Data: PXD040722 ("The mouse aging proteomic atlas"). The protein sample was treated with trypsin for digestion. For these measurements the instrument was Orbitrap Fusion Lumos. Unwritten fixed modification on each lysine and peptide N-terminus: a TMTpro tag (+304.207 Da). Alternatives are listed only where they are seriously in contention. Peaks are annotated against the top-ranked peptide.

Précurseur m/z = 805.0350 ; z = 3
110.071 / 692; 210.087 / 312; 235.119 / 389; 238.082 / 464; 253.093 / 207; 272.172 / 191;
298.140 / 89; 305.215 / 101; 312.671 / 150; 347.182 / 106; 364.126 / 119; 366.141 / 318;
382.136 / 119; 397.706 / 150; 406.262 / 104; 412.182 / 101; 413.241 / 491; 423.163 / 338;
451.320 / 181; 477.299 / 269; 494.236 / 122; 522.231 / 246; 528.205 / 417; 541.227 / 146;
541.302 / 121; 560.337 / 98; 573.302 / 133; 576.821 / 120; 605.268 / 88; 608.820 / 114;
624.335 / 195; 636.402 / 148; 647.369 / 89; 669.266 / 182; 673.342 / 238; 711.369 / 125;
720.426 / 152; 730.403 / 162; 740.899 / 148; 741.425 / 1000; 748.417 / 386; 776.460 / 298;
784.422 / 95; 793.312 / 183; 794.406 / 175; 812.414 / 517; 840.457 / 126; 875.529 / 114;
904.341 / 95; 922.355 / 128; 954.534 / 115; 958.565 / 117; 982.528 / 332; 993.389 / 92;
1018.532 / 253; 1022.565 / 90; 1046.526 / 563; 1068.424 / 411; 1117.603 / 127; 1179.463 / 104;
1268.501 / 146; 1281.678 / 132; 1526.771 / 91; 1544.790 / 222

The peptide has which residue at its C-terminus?
Glutamine, symbol Q.

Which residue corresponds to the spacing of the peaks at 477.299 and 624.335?
A difference of 147.036 is observed; it matches methionine (M) with oxidation, residue mass 147.035.

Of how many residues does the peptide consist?
It has 19 residues.

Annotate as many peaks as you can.
528.21: y4; 1068.42: y9; 1268.50: y11; 406.26: b1; 477.30: b2; 624.34: b3; 711.37: b4; 812.41: b5; 1046.53: b7; 573.30: b8++; 608.82: b9++; 673.34: b10++; 1179.46: y10-H2O; 560.34: b3-CH4SO; 647.37: b4-CH4SO; 748.42: b5-CH4SO; 794.41: b5-H2O; 982.53: b7-CH4SO; 1281.68: b10-CH4SO; 784.42: a5; 1018.53: a7; 298.14: int. AEP; 364.13: int. EHD-H2O; 382.14: int. EHD; 412.18: int. PAEN; 541.23: int. PAENE; 110.07: imm(H); 305.22: cleaved tag

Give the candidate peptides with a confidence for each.
TAM(ox)STPHVAEPAENEHDEQ (prob. 0.99)

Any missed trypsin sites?
The peptide contains none.

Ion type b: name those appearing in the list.
b1, b2, b3, b4, b5, b7, b8, b9 and b10.

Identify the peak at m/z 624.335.
The peak at m/z 624.335 is b3: the first 3 residues (TAM), charge 1+.

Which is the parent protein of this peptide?
Moesin (Msn, P26041), residues 465 to 483.